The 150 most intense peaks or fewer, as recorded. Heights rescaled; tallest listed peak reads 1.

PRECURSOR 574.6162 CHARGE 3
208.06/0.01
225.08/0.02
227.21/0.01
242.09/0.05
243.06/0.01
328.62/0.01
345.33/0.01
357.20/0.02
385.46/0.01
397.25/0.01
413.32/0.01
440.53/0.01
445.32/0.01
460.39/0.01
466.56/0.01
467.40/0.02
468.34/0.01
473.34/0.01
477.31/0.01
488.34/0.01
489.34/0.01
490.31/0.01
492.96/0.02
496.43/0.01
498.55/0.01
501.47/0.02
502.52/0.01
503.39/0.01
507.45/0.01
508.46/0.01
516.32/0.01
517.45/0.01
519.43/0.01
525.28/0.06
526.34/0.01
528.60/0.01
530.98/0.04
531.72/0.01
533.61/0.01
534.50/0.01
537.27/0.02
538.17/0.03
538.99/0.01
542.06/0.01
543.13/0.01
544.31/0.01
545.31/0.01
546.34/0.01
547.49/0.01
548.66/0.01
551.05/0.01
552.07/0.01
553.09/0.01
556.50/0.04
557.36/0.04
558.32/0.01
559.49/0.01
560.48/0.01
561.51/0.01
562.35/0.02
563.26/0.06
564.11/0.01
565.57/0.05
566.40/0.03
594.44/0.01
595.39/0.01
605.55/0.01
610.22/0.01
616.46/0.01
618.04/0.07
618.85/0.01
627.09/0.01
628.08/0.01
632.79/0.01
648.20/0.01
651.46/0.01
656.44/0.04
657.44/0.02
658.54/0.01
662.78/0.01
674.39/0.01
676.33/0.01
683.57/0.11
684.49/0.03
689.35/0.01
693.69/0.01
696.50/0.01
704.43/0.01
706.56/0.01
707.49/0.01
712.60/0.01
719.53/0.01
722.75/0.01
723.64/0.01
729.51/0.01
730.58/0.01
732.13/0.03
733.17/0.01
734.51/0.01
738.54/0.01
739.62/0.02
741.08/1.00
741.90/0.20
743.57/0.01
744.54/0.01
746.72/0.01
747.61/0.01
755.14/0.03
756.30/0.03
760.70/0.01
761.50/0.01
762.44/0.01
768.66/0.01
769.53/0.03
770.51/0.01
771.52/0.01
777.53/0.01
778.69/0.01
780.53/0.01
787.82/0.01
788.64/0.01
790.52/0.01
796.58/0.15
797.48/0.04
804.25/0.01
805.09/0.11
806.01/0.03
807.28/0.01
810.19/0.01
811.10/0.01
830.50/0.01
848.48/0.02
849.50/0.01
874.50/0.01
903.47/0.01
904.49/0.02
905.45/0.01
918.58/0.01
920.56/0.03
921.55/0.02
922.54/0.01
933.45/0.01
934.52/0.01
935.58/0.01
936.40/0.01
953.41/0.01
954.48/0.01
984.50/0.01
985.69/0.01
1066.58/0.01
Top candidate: LENMSYSQLMGALHK
Match confidence: 0.99
Runners-up: none
Mass error: -0.5 ppm | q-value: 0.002 | Measured neutral mass: 1720.827 Da
Labelled peaks:
ion	m/z
y14++	805.09
y12++	683.57
y11++	618.04
y5+	525.28
y6+	656.44
b5-H2O+	557.36
y7+	769.53
y6+ isotope	657.44
b3+	357.20
y5+ isotope	526.34
y7+ isotope	770.51
b5-H2O+ isotope	558.32

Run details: Protease for the digest: trypsin. The instrument was LTQ Orbitrap Velos, and the fragmentation method was CID. Low-resolution MS/MS; allow 0.5 m/z on fragment masses.